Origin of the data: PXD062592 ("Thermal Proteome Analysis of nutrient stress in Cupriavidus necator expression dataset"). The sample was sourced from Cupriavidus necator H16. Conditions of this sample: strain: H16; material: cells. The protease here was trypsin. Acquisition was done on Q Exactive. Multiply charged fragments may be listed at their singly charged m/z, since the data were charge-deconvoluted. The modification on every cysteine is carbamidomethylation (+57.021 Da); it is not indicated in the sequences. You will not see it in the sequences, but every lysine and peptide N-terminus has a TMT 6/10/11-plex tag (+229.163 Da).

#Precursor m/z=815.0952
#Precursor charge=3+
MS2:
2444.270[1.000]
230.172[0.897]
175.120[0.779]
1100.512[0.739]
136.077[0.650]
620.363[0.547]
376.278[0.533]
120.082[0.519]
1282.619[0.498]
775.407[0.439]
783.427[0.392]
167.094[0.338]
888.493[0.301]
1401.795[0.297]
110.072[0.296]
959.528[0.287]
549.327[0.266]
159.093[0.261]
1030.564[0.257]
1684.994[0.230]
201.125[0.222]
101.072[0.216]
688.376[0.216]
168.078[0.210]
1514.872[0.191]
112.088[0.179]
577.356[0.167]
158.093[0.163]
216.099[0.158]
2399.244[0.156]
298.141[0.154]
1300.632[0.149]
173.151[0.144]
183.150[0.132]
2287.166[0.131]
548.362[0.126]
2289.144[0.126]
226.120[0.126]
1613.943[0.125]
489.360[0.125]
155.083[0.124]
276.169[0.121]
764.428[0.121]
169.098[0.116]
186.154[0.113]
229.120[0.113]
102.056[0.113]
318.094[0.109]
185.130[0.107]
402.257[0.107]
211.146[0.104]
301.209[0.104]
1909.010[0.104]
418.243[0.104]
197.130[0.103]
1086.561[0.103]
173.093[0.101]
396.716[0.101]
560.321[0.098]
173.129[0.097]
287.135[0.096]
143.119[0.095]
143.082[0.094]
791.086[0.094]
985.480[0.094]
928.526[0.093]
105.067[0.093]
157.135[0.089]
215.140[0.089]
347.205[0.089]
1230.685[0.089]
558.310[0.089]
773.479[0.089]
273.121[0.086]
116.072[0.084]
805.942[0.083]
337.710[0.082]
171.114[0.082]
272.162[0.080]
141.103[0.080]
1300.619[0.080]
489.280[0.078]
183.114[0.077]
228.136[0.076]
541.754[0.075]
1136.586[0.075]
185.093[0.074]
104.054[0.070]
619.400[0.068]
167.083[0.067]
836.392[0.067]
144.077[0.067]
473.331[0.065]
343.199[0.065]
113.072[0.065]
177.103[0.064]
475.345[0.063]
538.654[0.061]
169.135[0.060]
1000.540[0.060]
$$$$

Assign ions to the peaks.
y1+ at 175.120, y2+ at 276.169, y3+ at 347.205, y4+ at 418.243, y5+ at 489.280, y6+ at 560.321, y7+ at 688.376, y8+ at 775.407, y9+ at 888.493, y10+ at 959.528, y11+ at 1030.564, y13+ at 1230.685, b2+ at 402.257, b3+ at 549.327, b4+ at 620.363, b5+ at 783.427, b7+ at 985.480, b8+ at 1100.512, b10+ at 1300.632, y1-NH3+ at 158.093, b10-H2O+ at 1282.619, internal SLA at 272.162, internal SQA at 287.135, internal SDD at 318.094, internal SLAA at 343.199, Imm-Q at 101.072, Imm-R-NH3 at 112.088, Imm-F at 120.082, Imm-Y at 136.077, tag ion at 230.172

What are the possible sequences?
TAFAYSDDISLAALSQAAAATR (very strong)

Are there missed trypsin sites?
No missed sites.

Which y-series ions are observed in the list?
y1, y2, y3, y4, y5, y6, y7, y8, y9, y10, y11 and y13.

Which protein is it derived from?
Metalloprotease TldD (tldD, Q0KCK6), residues 84 to 105.